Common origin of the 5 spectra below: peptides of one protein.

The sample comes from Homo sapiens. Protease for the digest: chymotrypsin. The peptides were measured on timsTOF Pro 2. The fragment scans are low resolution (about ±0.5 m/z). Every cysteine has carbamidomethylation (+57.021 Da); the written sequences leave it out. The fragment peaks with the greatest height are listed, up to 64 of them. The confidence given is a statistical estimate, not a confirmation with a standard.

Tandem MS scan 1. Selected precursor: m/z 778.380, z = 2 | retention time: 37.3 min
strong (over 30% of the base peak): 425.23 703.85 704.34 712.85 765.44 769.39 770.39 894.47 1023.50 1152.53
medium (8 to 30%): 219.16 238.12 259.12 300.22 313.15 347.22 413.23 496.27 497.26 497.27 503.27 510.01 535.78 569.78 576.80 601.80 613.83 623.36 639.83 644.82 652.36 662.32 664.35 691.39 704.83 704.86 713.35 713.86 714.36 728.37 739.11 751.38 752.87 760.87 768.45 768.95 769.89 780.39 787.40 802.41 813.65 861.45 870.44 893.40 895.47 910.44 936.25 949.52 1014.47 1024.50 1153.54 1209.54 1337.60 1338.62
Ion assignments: 219.16 (y2 +SL), 347.22 (y3 +Q), 662.32 (y6 +EEG), 425.23 (b4), 496.27 (b5 +A), 652.36 (b6 +R), 765.44 (b7 +L), 894.47 (b8 +E), 1023.50 (b9 +E), 1152.53 (b10 +E), 576.80 (b10^2), 1209.54 (b11 +G), 1337.60 (b12 +Q), 712.85 (b13^2 +S), 769.39 (parent-H2O^2), 895.47 (b8 13C), 1024.50 (b9 13C), 1153.54 (b10 13C), 1338.62 (b12 13C)
Peptide: [-17.0265]-QEALARLEEEGQSL
Chance of being right: 99%

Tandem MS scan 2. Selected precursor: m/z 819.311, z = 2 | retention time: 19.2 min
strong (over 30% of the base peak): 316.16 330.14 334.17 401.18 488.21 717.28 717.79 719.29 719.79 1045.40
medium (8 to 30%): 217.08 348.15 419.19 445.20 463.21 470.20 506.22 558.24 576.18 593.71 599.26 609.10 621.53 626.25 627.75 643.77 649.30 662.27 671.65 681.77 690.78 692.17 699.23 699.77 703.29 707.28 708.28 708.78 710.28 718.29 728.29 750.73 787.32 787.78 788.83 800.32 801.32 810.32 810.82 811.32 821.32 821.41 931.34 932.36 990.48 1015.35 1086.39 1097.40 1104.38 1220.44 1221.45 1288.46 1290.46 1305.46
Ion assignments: 334.17 (y2 +EW), 463.21 (y3 +E), 800.32 (y6 +HEA), 931.34 (y7 +M), 1045.40 (y8 +N), 1290.46 (y11 +ASS), 719.29 (y12^2 +M[+15.9949]), 348.15 (b3 +EAM[+15.9949]), 419.19 (b4 +A), 506.22 (b5 +S), 707.28 (b7 +SN), 1104.38 (b10 +MHE), 717.28 (b13^2 +AEE), 316.16 (y2-H2O), 445.20 (y3-H2O), 330.14 (b3-H2O), 401.18 (b4-H2O), 821.32 (b8-NH3), 1086.39 (b10-H2O), 488.21 (b5-H2O or b9^2), 932.36 (y7 13C)
Peptide: EAM[+15.9949]ASSNMHEAEEW
Chance of being right: 99%

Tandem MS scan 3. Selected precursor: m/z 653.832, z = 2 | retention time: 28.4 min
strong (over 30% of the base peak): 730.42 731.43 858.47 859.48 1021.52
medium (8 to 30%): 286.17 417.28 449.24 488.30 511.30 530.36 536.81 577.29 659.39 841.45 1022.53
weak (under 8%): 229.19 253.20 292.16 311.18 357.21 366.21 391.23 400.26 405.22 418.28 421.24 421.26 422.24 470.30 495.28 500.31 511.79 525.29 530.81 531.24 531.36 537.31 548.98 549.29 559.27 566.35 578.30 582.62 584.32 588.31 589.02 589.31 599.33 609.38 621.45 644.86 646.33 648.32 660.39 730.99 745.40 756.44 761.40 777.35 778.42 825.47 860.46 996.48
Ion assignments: 417.28 (y3 +REL), 530.36 (y4 +L), 659.39 (y5 +E), 730.42 (y6 +A), 858.47 (y7 +Q), 1021.52 (y8 +Y), 511.30 (y8^2), 286.17 (b3 +ADV), 449.24 (b4 +Y), 577.29 (b5 +Q), 648.32 (b6 +A), 777.35 (b7 +E), 400.26 (y3-NH3), 841.45 (y7-NH3), 559.27 (b5-H2O), 421.26 (a4), 549.29 (a5), 578.30 (b5 13C), 660.39 (y5 13C), 859.48 (y7 13C), 1022.53 (y8 13C)
Peptide: ADVYQAELREL
Chance of being right: 99%

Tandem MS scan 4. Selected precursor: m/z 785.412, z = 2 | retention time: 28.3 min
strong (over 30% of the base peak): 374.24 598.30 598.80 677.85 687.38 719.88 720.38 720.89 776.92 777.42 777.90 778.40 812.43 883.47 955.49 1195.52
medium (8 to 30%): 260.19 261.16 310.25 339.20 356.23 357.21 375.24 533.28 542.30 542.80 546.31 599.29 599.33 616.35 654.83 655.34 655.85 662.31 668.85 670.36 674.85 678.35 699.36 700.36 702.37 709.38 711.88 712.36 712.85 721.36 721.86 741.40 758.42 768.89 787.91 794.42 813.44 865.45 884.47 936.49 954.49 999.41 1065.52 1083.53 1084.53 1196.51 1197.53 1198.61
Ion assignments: 260.19 (y2 +QL), 374.24 (y3 +N), 616.35 (y5 +EL), 687.38 (y6 +A), 758.42 (y7 +A), 699.36 (b6), 812.43 (b7 +L), 883.47 (b8 +A), 954.49 (b9 +A), 1083.53 (b10 +E), 598.80 (b11^2 +L), 719.88 (b13^2 +NQ), 356.23 (y3-H2O), 670.36 (y6-NH3), 741.40 (y7-NH3), 794.42 (b7-H2O), 865.45 (b8-H2O), 936.49 (b9-H2O), 1065.52 (b10-H2O), 375.24 (y3 13C), 884.47 (b8 13C), 1084.53 (b10 13C)
Peptide: EQQNKALAAELNQL
Chance of being right: 99%

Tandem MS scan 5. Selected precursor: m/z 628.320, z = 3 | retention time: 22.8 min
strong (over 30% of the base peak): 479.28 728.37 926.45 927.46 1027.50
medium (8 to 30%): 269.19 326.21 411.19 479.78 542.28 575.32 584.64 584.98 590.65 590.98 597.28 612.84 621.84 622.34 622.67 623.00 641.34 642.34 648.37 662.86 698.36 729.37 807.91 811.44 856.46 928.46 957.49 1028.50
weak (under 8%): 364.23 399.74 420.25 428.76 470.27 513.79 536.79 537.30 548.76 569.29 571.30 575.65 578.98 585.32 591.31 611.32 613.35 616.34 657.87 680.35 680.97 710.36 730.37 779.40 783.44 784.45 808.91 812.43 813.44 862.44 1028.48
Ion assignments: 269.19 (y2 +HL), 326.21 (y3 +G), 542.28 (y5 +SE), 641.34 (y6 +V), 728.37 (y7 +S), 856.46 (y8 +K), 428.76 (y8^2), 957.49 (y9 +T), 479.28 (y9^2), 536.79 (y10^2 +D), 611.32 (b5), 698.36 (b6 +S), 811.44 (b7 +L), 926.45 (b8 +D), 1027.50 (b9 +T), 621.84 (b11^2 +KS), 779.40 (b14^2 +VSE), 807.91 (b15^2 +G), 710.36 (y7-H2O), 364.23 (b3-NH3), 680.35 (b6-H2O), 612.84 (b11-H2O^2), 783.44 (a7), 622.67 (parent-H2O^3), 729.37 (y7 13C), 812.43 (b7 13C), 927.46 (b8 13C), 1028.48 (b9 13C)
Peptide: [-17.0265]-QIRETSLDTKSVSEGHL
Chance of being right: 99%

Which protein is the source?
Glial fibrillary acidic protein (GFAP, P14136).

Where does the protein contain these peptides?
EQQNKALAAELNQL (91-104), ADVYQAELREL (113-123), EAMASSNMHEAEEW (243-256), QEALARLEEEGQSL (325-338), QIRETSLDTKSVSEGHL (388-404).

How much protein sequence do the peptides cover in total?
Coverage: 70 of 432 residues, 16%.